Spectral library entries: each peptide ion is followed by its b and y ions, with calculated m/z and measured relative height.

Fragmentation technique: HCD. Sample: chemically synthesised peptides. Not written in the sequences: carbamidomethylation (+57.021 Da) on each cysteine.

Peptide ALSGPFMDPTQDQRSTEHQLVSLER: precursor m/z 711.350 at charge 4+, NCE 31
175.119	18	y1
185.128	61	b2
272.160	15	b3
329.182	5	b4
491.277	8	y8^2
504.278	16	y4
528.281	16	y13^3
603.346	26	y5
675.343	92	y17^3
713.686	56	y18^3
716.430	26	y6
757.366	48	y19^3
791.918	24	y13^2
806.389	29	y20^3
838.740	60	y21^3
844.489	12	y7
849.432	10	y14^2
857.747	27	y22^3
886.757	43	y23^3
963.985	9	y16^2
1012.511	100	y17^2
1070.025	45	y18^2
1135.545	27	y19^2
1209.079	9	y20^2

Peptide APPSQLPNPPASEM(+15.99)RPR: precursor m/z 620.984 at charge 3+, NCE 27
169.097	17	b2
175.119	1	y1
266.150	1	b3
272.172	1	y2
288.158	1	y4^2
353.182	1	b4
481.241	2	b5
528.766	2	y9^2
585.788	1	y10^2
594.325	6	b6
634.314	21	y11^2
690.856	6	y12^2
754.886	4	y13^2
791.383	1	y6
798.402	9	y14^2
805.420	1	b8
846.928	100	y15^2

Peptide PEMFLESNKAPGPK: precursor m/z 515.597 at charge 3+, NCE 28
147.113	10	y1
227.103	42	b2
244.166	6	y2
299.190	3	y6^2
301.187	5	y3
356.211	5	y7^2
358.143	10	b3
398.240	29	y4
399.727	26	y8^2
464.248	7	y9^2
469.277	21	y5
505.212	14	b4
520.790	14	y10^2
574.276	7	b10^2
594.325	35	y11^2
597.372	11	y6
618.296	13	b5
659.845	100	y12^2
711.415	7	y7
724.366	77	y13^2
747.338	10	b6
798.447	17	y8
927.489	8	y9
1040.573	5	y10

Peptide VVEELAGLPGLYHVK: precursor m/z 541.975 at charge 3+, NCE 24
147.113	8	y1
199.144	37	b2
246.181	2	y2
328.187	7	b3
383.240	3	y3
407.235	100	y7^2
457.229	4	b4
463.777	3	y8^2
492.287	4	y9^2
527.806	8	y10^2
546.303	4	y4
570.313	3	b5
584.348	10	y11^2
641.350	2	b6
648.869	4	y12^2
698.372	28	b7
713.390	46	y13^2
716.409	10	y6
762.925	14	y14^2
811.456	9	b8
813.462	89	y7
983.567	16	y9
1054.604	8	y10

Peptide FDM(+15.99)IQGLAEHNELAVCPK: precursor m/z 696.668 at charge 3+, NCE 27
147.113	2	y1
244.166	24	y2
263.103	21	b2
404.196	19	y3
410.138	70	b3
503.265	6	y4
523.222	12	b4
534.269	17	y9^2
574.302	12	y5
579.766	1	b10^2
598.790	6	y10^2
634.309	32	y11^2
651.281	6	b5
687.386	10	y6
690.851	10	y12^2
701.309	3	b12^2
708.302	2	b6
719.361	100	y13^2
783.391	72	y14^2
793.369	3	b14^2
816.428	8	y7
821.386	3	b7
839.933	63	y15^2
913.450	29	y16^2
930.471	15	y8
970.964	21	y17^2
971.445	20	b17^2
1021.466	1	b9
1067.530	9	y9
1196.573	4	y10
1267.610	4	y11
1437.715	2	y13
1565.774	1	y14

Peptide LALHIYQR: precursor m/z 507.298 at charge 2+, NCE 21
175.119	8	y1
185.128	22	b2
298.213	7	b3
303.178	4	y2
358.696	80	y5^2
415.238	100	y6^2
435.271	32	b4
450.756	44	y7^2
466.241	48	y3
548.355	18	b5
579.325	52	y4
711.419	6	b6
716.384	48	y5
829.468	17	y6
839.477	8	b7

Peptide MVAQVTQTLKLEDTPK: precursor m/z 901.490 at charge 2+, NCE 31
147.113	41	y1
231.116	97	b2
244.166	100	y2
302.153	43	b3
345.213	30	y3
430.212	37	b4
529.280	17	b5
589.283	18	y5
637.354	14	y11^2
702.367	28	y6
830.462	30	y7

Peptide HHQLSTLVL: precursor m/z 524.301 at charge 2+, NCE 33
132.102	59	y1
231.170	47	y2
258.638	17	b4^2
275.125	37	b2
352.677	24	b6^2
403.184	17	b3
409.219	13	b7^2
516.268	30	b4
603.300	10	b5
704.347	60	b6
817.432	100	b7
916.500	13	b8

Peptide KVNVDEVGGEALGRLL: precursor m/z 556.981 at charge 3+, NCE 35
132.102	4	y1
228.171	1	b2
245.186	4	y2
278.658	1	b5^2
286.200	6	y5^2
321.719	1	y6^2
342.214	3	b3
392.714	2	b7^2
401.287	4	y3
421.224	2	b8^2
441.282	8	b4
449.735	1	b9^2
458.309	100	y4
514.256	1	b10^2
549.775	1	b11^2
556.309	11	b5
571.393	57	y5
642.430	49	y6
685.352	30	b6
712.878	3	b14^2
769.420	1	b15^2
771.472	7	y7
784.420	11	b7
828.494	7	y8
841.441	4	b8
885.515	18	y9
898.463	11	b9
984.584	1	y10
1027.505	9	b10
1098.543	7	b11

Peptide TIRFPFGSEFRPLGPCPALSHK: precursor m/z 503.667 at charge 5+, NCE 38
147.113	23	y1
162.101	4	y4^3
186.124	7	b3^2
215.139	16	b2
259.658	12	b4^2
284.172	41	y2
308.184	33	b5^2
326.692	17	y6^2
371.240	32	b3
381.719	8	b6^2
410.229	5	b7^2
446.903	9	b11^3
453.745	5	b8^2
455.234	4	y8^2
484.288	37	y4
518.309	88	b4
555.325	26	y5
652.378	100	y6
669.851	15	b11^2
718.378	5	b12^2
740.398	10	y13^2
762.430	13	b6
774.920	6	b13^2
803.430	64	b14^2
804.919	10	y14^2
812.408	7	y7
819.451	11	b7
906.483	5	b8

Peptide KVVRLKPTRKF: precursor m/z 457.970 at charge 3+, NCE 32
166.086	12	y1
294.181	5	y2
324.695	5	y5^2
523.335	4	y8^2
539.864	12	b9^2
551.330	4	y4
572.869	49	y9^2
596.424	15	b5
622.404	100	y10^2
648.383	34	y5
724.519	4	b6
889.562	4	y7

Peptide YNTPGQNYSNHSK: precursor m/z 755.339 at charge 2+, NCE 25
234.145	7	y2
278.114	68	b2
379.161	44	b3
566.263	96	y10^2
572.279	8	y5
616.786	77	y11^2
661.294	5	b6
673.808	6	y12^2
1034.465	13	y9
1131.518	100	y10
1232.565	7	y11
1276.534	4	b11

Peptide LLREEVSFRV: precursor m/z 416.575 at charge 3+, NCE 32
118.086	2	y1
227.175	4	b2
254.648	3	y4^2
256.663	1	b4^2
274.187	6	y2
304.182	1	y5^2
321.184	4	b5^2
383.277	4	b3
421.256	22	y3
508.288	100	y4
511.275	34	y8^2
512.319	8	b4
567.817	93	y9^2
607.356	15	y5
641.362	56	b5
736.399	3	y6
740.430	4	b6
827.462	1	b7
865.441	6	y7